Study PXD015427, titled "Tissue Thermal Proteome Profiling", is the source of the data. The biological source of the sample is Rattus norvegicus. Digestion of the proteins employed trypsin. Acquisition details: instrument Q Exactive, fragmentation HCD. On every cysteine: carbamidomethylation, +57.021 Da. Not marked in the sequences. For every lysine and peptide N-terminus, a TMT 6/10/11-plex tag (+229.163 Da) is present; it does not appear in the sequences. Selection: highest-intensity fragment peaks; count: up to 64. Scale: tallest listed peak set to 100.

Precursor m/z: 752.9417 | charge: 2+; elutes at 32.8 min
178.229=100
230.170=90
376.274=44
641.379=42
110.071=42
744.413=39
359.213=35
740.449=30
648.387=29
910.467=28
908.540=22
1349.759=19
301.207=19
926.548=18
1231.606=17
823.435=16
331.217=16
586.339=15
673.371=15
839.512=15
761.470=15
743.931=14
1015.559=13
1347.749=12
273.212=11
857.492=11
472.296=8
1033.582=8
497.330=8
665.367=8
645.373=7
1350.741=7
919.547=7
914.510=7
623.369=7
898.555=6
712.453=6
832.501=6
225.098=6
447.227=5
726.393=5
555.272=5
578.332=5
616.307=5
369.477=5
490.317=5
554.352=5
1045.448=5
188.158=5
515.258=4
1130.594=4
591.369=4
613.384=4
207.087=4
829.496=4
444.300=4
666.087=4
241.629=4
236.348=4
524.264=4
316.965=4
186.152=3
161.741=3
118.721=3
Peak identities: {"230.17": "tag ion", "331.22": "a1", "359.21": "b1", "376.27": "y1", "444.30": "a2", "472.30": "b2", "490.32": "y2", "586.34": "b3", "591.37": "y3", "645.37": "a4", "648.39": "y4", "673.37": "b4", "726.39": "b5-H2O", "743.93": "prec-H2O++", "744.41": "b5", "761.47": "y5", "829.50": "a6", "832.50": "y6", "857.49": "b6", "914.51": "b7", "919.55": "y7", "1015.56": "b8", "1033.58": "y8"}
Call: ELNSAIGTNK
Reliability: very strong, 99%
Precursor error: +1.7 ppm
Explained intensity: 43%
Cleavages seen: 9 of 9
Protein match: L-lactate dehydrogenase (Ldhal6b, Q7TNA8)
Species: Rattus norvegicus
Precursor neutral mass: 1503.869 Da
Order taken from the database: none
Another precursor seems to contribute: APVGSVVSVPSHSSASSDK, 3+, precursor 752.75. Ions: b3 497.33, b4 554.35, y3 578.33, b5 641.38, y4 665.37, b6 740.45, y6 823.44, b7 839.51, y7 910.47, b8 926.55, y10 1231.61